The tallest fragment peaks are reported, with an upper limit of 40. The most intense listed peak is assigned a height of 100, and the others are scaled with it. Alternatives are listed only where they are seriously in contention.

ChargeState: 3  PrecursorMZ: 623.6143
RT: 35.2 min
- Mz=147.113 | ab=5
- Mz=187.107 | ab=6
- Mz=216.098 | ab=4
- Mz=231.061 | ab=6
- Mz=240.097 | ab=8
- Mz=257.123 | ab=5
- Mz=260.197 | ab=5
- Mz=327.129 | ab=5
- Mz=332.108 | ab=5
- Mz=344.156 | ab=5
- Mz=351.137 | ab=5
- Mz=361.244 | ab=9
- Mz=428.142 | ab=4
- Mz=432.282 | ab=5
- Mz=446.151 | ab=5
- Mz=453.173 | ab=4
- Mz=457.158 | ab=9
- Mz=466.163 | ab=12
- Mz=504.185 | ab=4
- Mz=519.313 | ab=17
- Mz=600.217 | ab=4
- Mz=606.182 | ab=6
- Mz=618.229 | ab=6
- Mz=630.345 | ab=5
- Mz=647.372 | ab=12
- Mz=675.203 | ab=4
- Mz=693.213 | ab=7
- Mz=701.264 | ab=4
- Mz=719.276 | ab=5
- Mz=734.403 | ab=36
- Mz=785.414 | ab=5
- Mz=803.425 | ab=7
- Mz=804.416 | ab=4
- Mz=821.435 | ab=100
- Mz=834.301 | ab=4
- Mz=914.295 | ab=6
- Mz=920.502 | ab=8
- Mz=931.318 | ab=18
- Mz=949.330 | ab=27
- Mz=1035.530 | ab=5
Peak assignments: y8 821.44, y7 734.40, b9 949.33, b9-H2O 931.32, y5 519.31, y6 647.37, y3 361.24, y9 920.50, b2-NH3 240.10, y8-H2O 803.43, int(DD) 231.06, int(VS) 187.11, b6 618.23, b3 344.16, y1 147.11, y4 432.28, y10 1035.53, b3-NH3 327.13, int(TDD) 332.11, y2 260.20, y6-NH3 630.35, b7 719.28, b2 257.12, b7-H2O 701.26, b6-H2O 600.22, b4 504.19, int(QS) 216.10, b8 834.30, y8-NH3 804.42
Peptide matches:
1. QQSC[+57.0215]GGTDDVSSQSATLK (99%)
Theoretical neutral mass: 1867.8218 Da
Precursor error: -0.4 ppm
Intensity explained: 83%
Bonds covered: 15 of 17
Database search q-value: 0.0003
Protein match: Induced during hyphae development protein 1 (IHD1, Q5A8I8)
Protein's organism: Candida albicans
Observed mass: 1867.821 Da

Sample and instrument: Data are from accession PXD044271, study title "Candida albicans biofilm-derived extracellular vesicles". Sample: Candida albicans. Proteomic identification of proteins carried by extracellular vesicles isolated from 48-h biofilms of Candida albicans, used to study the vesicles' roles in caspofungin tolerance, biofilm detachment and proteolytic activity. The deposited run covers vesicles from strain SC5314. Sample details: strain: SC5314; material: biofilm-derived extracellular vesicles; medium: RPMI 1640 with HEPES; time: 48 h biofilm growth. Proteins were subjected to digestion with trypsin. Acquisition was done on Q Exactive HF.